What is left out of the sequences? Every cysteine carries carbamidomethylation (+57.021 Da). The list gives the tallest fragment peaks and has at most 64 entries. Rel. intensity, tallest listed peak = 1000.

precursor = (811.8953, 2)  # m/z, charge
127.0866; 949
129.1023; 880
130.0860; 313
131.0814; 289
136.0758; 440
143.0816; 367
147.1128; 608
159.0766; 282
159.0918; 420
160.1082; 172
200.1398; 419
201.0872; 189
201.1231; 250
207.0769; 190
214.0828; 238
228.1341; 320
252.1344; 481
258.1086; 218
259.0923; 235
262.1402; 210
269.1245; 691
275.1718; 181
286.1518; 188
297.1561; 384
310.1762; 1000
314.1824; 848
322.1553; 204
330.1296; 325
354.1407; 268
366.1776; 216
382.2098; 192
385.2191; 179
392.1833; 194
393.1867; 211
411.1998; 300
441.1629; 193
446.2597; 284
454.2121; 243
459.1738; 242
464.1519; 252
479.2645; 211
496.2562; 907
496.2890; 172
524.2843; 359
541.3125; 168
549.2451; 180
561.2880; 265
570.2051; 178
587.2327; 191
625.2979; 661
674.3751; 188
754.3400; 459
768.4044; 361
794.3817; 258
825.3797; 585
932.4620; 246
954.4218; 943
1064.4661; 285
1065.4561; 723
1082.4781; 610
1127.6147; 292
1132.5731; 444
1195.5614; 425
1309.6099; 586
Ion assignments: 147.1128: y1 +K, 310.1762: y2 +Y, 496.2562: y3 +W, 625.2979: y4 +E, 754.3400: y5 +E, 825.3797: y6 +A, 954.4218: y7 +E, 1082.4781: y8 +Q, 1195.5614: y9 +L, 1309.6099: y10 +N, 314.1824: b3 +[Carbamyl]-AAK, 541.3125: b5 +NL, 129.1023: y1-H2O, 130.0860: y1-NH3, 1064.4661: y8-H2O, 1065.4561: y8-NH3, 297.1561: b3-NH3, 411.1998: b4-NH3, 524.2843: b5-NH3, 200.1398: int AK, 201.0872: int EA, 228.1341: int NL, 258.1086: int QE, 259.0923: int EE, 330.1296: int EAE, 459.1738: int EAEE, 136.0758: immonium Y, 159.0918: immonium W
First choice: [Carbamyl]-AAKNLQEAEEWYK
Reliability: 95%
Could also be: none
Explained intensity: 58%
Bond coverage: 10 of 12
Observed mass: 1621.776 Da
Order taken from the database: A1-K3

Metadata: Source species: Homo sapiens. Sample details: clinical group: histologically normal; time: adult; material: monocytes; extract: basic reversed-phase peptide fractionation; method: basic reversed-phase fractionation, LTQ Orbitrap Elite; fraction: 23. Peptide fragmentation: HCD.